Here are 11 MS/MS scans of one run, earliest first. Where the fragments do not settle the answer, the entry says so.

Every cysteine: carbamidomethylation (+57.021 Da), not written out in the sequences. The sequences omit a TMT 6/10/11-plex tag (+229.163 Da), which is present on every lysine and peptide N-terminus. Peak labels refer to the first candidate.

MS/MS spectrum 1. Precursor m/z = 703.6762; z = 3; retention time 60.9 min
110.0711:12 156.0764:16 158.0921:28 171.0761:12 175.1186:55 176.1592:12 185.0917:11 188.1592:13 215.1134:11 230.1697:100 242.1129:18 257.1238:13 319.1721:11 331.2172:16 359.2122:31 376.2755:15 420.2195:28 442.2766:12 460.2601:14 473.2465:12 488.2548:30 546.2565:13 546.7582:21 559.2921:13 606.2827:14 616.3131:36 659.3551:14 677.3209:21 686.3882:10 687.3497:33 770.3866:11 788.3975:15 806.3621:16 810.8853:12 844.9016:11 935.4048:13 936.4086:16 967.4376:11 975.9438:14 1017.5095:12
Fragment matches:
175.1186: y1
319.1721: y3
420.2195: y4
606.2827: y6
677.3209: y7
806.3621: y8
935.4048: y9
546.2565: y10++
359.2122: b1
488.2548: b2
559.2921: b3
616.3131: b4
687.3497: b5
788.3975: b6
158.0921: y1-NH3
215.1134: y2-NH3
770.3866: b6-H2O
331.2172: a1
460.2601: a2
659.3551: a5
230.1697: whole tag
546.7582: y10++ isotope
936.4086: y9 isotope
Peptide call: EEAGATLDREEAGETSGR selected as M+2
How sure: high
Backbone bonds with an ion: 14 of 17; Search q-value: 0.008

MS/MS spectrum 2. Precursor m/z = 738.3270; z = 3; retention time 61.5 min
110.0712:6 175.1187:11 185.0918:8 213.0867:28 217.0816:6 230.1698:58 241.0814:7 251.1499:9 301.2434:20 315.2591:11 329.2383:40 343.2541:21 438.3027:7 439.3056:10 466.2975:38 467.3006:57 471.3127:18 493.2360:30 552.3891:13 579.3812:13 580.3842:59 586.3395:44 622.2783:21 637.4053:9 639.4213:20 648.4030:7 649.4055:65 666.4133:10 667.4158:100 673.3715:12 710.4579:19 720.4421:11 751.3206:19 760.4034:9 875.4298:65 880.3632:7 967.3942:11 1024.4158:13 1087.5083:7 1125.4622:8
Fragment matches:
175.1187: y1
493.2360: y5
622.2783: y6
751.3206: y7
880.3632: y8
967.3942: y9
1024.4158: y10
1125.4622: y11
343.2541: b1
471.3127: b2
586.3395: b3
673.3715: b4
760.4034: b5
875.4298: b6
1087.5083: b8
315.2591: a1
230.1698: whole tag
Peptide call: LQDSSDPDTGSEEEGSSSR selected as M+1
How sure: high
Backbone bonds with an ion: 14 of 18; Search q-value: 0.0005

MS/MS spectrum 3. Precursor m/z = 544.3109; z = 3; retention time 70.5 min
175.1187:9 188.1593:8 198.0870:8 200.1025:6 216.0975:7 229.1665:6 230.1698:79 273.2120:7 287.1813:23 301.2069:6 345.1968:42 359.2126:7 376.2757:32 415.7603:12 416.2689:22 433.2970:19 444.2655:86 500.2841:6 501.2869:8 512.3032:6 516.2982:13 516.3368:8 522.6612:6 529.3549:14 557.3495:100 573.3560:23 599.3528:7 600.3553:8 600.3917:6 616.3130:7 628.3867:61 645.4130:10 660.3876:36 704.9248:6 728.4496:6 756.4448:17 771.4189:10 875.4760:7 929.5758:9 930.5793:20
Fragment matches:
376.2757: y1
433.2970: y2
516.3368: y3
573.3560: y4
287.1813: y4++
660.3876: y5
875.4760: y7
345.1968: b1
444.2655: b2
557.3495: b3
628.3867: b4
756.4448: b5
771.4189: y6-NH3
416.2689: a2
529.3549: a3
600.3917: a4
728.4496: a5
198.0870: internal-GT[Dehydrated]G
200.1025: internal-AQ
216.0975: internal-QS
230.1698: whole tag
Peptide call: DVIAQSQSGT[Dehydrated]GK
How sure: fairly high
Backbone bonds with an ion: 10 of 11; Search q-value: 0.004

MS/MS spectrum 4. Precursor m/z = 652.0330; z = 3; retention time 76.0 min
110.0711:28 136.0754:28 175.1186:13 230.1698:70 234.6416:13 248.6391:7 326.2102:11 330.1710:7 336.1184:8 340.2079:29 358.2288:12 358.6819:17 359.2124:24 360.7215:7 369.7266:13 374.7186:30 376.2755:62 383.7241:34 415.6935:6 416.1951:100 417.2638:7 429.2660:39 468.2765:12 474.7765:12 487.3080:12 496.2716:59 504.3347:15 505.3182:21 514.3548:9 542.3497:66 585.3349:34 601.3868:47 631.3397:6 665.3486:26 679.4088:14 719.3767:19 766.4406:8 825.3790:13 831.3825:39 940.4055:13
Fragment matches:
376.2755: y1
504.3347: y2
601.3868: y3
358.2288: b1
429.2660: b2
542.3497: b3
679.4088: b4
340.2079: b4++
766.4406: b5
383.7241: b5++
487.3080: y2-NH3
374.7186: b5-H2O++
474.7765: b7-H2O++
514.3548: a3
110.0711: immonium H
230.1698: whole tag
Peptide call: QALHSLSQEEPQK selected as M+1
How sure: high
Backbone bonds with an ion: 8 of 12; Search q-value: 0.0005

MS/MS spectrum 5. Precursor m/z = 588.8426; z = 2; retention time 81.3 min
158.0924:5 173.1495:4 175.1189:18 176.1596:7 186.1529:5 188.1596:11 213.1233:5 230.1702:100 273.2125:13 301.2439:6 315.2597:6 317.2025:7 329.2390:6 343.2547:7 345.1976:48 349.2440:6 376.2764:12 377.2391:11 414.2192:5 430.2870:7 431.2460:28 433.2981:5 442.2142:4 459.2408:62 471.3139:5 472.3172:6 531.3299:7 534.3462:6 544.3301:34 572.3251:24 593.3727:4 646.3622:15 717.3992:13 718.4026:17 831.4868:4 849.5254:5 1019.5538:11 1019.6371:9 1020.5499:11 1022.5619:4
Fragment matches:
175.1189: y1
531.3299: y5
317.2025: b1
430.2870: b2
646.3622: b4
717.3992: b5
158.0924: y1-NH3
230.1702: whole tag
Peptide call: SLSEAITAR
How sure: medium
Close rivals: SLSEGLSVR (very low)
More than one sequence is compatible with the scan.

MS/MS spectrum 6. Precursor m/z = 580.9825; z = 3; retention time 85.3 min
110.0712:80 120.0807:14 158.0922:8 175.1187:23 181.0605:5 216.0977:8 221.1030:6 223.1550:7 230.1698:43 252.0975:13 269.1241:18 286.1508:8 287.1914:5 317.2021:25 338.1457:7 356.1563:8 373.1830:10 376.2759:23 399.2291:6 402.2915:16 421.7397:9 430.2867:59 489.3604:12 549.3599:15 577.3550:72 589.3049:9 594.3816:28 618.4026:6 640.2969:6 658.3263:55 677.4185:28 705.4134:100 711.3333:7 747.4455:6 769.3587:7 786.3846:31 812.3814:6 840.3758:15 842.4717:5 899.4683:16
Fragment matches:
175.1187: y1
589.3049: y5
658.3263: y6
786.3846: y7
899.4683: y8
317.2021: b1
430.2867: b2
577.3550: b3
705.4134: b4
842.4717: b5
421.7397: b5++
158.0922: y1-NH3
286.1508: y2-NH3
373.1830: y3-NH3
769.3587: y7-NH3
402.2915: a2
549.3599: a3
677.4185: a4
216.0977: internal-QS
269.1241: internal-QS[Dehydrated]A
356.1563: internal-S[Dehydrated]AQS
110.0712: immonium H
120.0807: immonium F
230.1698: whole tag
Peptide call: SIFQHIQS[Dehydrated]AQSQR
How sure: fairly high
Backbone bonds with an ion: 9 of 12; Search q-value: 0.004; Organism: Sus scrofa

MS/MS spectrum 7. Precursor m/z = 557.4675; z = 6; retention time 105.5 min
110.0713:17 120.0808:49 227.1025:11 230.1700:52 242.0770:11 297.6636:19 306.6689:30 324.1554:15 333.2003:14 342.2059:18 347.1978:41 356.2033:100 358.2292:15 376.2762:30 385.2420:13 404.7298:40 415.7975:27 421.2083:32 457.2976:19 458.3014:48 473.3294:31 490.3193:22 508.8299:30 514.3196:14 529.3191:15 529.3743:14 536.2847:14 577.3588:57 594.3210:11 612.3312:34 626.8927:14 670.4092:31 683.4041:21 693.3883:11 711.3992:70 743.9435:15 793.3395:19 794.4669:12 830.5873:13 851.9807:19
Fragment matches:
376.2762: y1
473.3294: y2
830.5873: y3
415.7975: y3++
508.8299: y5++
577.3588: y6++
385.2420: y6+++
626.8927: y7++
670.4092: y8++
743.9435: y9++
794.4669: y10++
851.9807: y11++
612.3312: b4
306.6689: b4++
711.3992: b5
356.2033: b5++
404.7298: b6++
594.3210: b4-H2O
297.6636: b4-H2O++
693.3883: b5-H2O
347.1978: b5-H2O++
683.4041: a5
227.1025: internal-PE
324.1554: internal-PPE
421.2083: internal-PPPE
110.0713: immonium H
120.0808: immonium F
230.1700: whole tag
Peptide call: THGSVPPPEFDSGVDTFSVHADKPK selected as M+1
How sure: high
Backbone bonds with an ion: 13 of 24; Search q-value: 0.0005

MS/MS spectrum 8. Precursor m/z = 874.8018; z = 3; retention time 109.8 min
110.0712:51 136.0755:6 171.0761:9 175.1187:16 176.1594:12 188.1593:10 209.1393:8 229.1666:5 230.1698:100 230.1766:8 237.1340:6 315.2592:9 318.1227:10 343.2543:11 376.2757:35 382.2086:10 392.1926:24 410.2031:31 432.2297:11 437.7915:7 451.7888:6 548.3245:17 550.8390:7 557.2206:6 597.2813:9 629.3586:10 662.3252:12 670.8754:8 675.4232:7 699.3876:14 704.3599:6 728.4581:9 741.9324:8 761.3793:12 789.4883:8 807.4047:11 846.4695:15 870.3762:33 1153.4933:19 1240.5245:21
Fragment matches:
376.2757: y1
548.3245: y3
807.4047: y6
432.2297: b2
789.4883: b3
451.7888: b4++
629.3586: b7++
230.1698: whole tag
Peptide call: SDKLPEEM[Oxidation]GLLQGSN[Deamidated]GDK
How sure: fairly high
Backbone bonds with an ion: 7 of 17; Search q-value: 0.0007

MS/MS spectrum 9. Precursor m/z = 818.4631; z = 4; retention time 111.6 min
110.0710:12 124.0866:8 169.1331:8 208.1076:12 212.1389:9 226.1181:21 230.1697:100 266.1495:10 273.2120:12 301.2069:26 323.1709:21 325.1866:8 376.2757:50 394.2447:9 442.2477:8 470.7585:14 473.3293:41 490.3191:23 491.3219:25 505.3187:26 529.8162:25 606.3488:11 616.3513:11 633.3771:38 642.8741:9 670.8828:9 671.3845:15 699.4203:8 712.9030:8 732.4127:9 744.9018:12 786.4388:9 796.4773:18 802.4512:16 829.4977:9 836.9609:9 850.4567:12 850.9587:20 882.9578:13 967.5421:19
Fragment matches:
376.2757: y1
473.3293: y2
699.4203: y4
796.4773: y5
802.4512: b11++
529.8162: b6-H2O++
967.5421: b14-NH3++
110.0710: immonium H
230.1697: whole tag
Peptide call: KADTTTPTTIDPIHEPPSLPPEPK selected as M+1
How sure: low

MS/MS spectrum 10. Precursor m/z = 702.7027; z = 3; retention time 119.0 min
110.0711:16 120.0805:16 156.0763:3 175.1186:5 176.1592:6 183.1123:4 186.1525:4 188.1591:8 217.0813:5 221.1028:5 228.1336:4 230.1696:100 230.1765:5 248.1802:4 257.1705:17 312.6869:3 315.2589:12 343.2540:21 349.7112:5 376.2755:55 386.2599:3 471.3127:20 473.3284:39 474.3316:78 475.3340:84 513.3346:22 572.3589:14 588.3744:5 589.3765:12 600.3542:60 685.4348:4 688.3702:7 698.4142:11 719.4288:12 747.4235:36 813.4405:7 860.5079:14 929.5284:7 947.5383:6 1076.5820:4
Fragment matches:
376.2755: y1
513.3346: y2
257.1705: y2++
698.4142: y4
349.7112: y4++
813.4405: y5
343.2540: b1
471.3127: b2
600.3542: b3
747.4235: b4
860.5079: b5
947.5383: b6
1076.5820: b7
312.6869: y3-NH3++
929.5284: b6-H2O
315.2589: a1
572.3589: a3
719.4288: a4
217.0813: internal-SE
110.0711: immonium H
120.0805: immonium F
230.1696: whole tag
Peptide call: IQEFLSESEN[Deamidated]GQHK selected as M+1
How sure: fairly high
Backbone bonds with an ion: 11 of 13

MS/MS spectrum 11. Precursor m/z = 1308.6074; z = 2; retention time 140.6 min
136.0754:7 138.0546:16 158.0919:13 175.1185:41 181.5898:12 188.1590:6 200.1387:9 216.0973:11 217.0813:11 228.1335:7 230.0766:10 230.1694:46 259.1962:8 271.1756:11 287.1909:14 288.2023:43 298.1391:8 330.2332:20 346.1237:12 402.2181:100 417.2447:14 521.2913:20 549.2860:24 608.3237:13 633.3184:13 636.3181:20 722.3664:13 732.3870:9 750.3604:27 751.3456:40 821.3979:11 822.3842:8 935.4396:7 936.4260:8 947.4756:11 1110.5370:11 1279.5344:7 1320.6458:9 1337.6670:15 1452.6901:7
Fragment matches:
175.1185: y1
288.2023: y2
417.2447: y3
633.3184: y5
732.3870: y6
947.4756: y8
1110.5370: y9
1337.6670: y11
1452.6901: y12
287.1909: b1
402.2181: b2
549.2860: b3
636.3181: b4
750.3604: b5
821.3979: b6
935.4396: b7
1279.5344: b10
158.0919: y1-NH3
271.1756: y2-NH3
1320.6458: y11-NH3
259.1962: a1
521.2913: a3
608.3237: a4
722.3664: a5
200.1387: internal-NI-CO
216.0973: internal-SQ
217.0813: internal-SE
228.1335: internal-NI
230.0766: internal-NN[Deamidated]
346.1237: internal-SEE
136.0754: immonium Y
230.1694: whole tag
Peptide call: GDFSNANNN[Deamidated]DNIYSQVSEELR
How sure: low
Close rivals: GDFSN[Deamidated]ANNNDNIYSQVSEELR (very low); GDFSNAN[Deamidated]NNDNIYSQVSEELR (very low); GDFSNANN[Deamidated]NDNIYSQVSEELR (very low)
Localization is not certain.

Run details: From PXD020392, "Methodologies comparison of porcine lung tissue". Taxonomy: Sus scrofa domesticus. Experimental condition: material: lung tissue; tmt mix: control and hydrogen sulfide inhalation lung samples; fraction: fraction 4. The digesting enzyme was trypsin. Precursors were fragmented using HCD; instrument: Orbitrap Fusion Lumos.